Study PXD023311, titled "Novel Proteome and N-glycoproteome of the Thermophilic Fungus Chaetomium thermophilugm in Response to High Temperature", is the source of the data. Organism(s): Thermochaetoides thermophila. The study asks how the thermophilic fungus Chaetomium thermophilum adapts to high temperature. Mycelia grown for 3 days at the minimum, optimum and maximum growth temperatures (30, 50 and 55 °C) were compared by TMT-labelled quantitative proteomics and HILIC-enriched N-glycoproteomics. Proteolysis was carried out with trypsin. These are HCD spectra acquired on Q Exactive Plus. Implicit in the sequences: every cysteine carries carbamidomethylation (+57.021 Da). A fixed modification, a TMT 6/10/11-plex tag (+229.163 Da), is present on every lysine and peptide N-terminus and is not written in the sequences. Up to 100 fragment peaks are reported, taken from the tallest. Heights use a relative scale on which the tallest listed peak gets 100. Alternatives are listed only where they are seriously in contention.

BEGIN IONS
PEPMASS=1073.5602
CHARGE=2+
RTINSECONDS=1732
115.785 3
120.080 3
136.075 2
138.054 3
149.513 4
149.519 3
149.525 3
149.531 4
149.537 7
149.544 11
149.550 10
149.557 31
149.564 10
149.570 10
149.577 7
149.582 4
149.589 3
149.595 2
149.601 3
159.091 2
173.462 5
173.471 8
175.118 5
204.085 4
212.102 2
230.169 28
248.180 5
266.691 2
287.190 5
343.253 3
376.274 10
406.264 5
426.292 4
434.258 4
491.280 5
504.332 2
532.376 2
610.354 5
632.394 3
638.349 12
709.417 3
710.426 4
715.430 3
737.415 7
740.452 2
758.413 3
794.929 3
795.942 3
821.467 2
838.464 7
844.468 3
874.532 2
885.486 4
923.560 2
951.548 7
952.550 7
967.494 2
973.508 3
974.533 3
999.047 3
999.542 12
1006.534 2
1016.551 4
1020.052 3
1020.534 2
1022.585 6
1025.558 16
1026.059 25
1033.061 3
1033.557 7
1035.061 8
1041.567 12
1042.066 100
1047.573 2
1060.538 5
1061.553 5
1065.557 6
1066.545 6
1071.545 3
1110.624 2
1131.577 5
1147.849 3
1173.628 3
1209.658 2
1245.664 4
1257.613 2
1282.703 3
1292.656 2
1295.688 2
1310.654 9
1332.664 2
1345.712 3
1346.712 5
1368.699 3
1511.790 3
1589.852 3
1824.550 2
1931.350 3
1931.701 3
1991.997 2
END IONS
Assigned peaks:
376.274: y1
504.332: y2
632.394: y3
287.190: b1
434.258: b2
491.280: b3
638.349: b4
737.415: b5
838.464: b6
951.548: b7
1022.585: b8
715.430: y4-64
844.468: y5-64
973.508: y6-64
1060.538: y7-64
1131.577: y8-64
1345.712: y10-64
406.264: a2
610.354: a4
709.417: a5
1041.567: prec-64^2+
120.080: imm(F)
230.169: whole tag
952.550: b7 isotope
1346.712: y10-64 isotope
Proposed sequence: GFGFVTLASEEM[Oxidation]QQK
How sure: 90%
Next best: none close
Elemental formula: C90[13C]8H154N20[15N]2O29S | Calculated monoisotopic mass: 2145.1182 Da | Matched intensity: 26% | Cleavages seen: 11 of 14 | Observed mass: 2145.106 Da | Stretches of unproven order: S9-M12